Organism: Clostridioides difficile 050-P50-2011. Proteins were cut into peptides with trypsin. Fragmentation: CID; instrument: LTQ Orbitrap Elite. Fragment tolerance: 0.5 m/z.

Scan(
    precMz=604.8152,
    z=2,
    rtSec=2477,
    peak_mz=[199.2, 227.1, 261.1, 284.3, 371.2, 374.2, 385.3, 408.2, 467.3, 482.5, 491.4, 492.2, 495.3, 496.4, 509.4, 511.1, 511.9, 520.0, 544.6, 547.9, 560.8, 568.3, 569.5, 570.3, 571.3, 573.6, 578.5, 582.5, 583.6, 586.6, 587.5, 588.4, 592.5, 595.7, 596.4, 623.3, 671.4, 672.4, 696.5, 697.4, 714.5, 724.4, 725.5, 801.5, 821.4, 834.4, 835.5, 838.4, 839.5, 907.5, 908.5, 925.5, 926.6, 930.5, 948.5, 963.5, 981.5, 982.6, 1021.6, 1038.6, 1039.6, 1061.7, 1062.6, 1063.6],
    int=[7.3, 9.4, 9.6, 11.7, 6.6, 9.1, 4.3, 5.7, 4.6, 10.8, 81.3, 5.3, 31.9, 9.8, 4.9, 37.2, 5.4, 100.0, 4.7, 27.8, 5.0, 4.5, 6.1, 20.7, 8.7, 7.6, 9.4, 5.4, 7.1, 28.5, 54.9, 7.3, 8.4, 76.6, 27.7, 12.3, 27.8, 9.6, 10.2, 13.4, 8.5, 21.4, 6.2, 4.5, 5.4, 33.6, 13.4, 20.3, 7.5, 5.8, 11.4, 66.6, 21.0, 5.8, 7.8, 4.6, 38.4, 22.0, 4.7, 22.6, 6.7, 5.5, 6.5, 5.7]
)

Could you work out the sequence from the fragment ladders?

The precursor's neutral mass is 1207.616 Da, given m/z 604.8152 and charge 2+.

y ladder, starting at 19.018 for water plus a proton, read from the C-terminus:
y2 261.1: +242.1 = a gap that fits E + L/I, or K/Q + N (order open)
y3 408.2: +147.1 = F
y4 495.3: +87.1 = S
y5 623.3: +128.0 = K/Q
y6 724.4: +101.1 = T
y7 838.4: +114.0 = N
y8 925.5: +87.1 = S
y9 1038.6: +113.1 = L/I
Last y ion to whole peptide (MH+): 170.0 = a gap that fits A + V, or G + L/I (order open)

b-ion ladder, read starting at the N-terminus, from a single proton (1.007):
b? 284.3: +283.3 = a gap that fits P + W (order open)
b? 371.2: +86.9 = S
b? 714.5: +343.3 = a gap, not read here
b? 801.5: +87.0 = S
b? 948.5: +147.0 = F
b? 1062.6: +114.1 = N
Subtracting water and the last b ion from MH+: 128.0 = K/Q

That gives [170.0 Da]LSNT(K/Q)SFN(K/Q); these steps do not settle the rest. Leu and Ile weigh the same, so both are written L.

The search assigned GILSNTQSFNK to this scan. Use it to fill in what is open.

GI weighs 170.106, for the gap of 170.0.
Whole peptide: calculated 1207.620 Da, measured 1207.616.

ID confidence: very strong
Marked peaks:
y9^2	520.0
parent-18^2	595.7
y8	925.5
y4	495.3
y9	1038.6
y6	724.4
y8 isotope	926.6
y7	838.4
b7-17	697.4
y5	623.3
b3	284.3
y8-17	908.5
b7-18	696.5
y4 isotope	496.4
y2	261.1
b7	714.5
b9	948.5
y7 isotope	839.5
y9 isotope	1039.6
b4	371.2
b10	1062.6
y6 isotope	725.5
b6-17	569.5
y8-18	907.5
b9-18	930.5
y3	408.2
y7-17	821.4
y9-17	1021.6
b5-18	467.3
b6-18	568.3
b8	801.5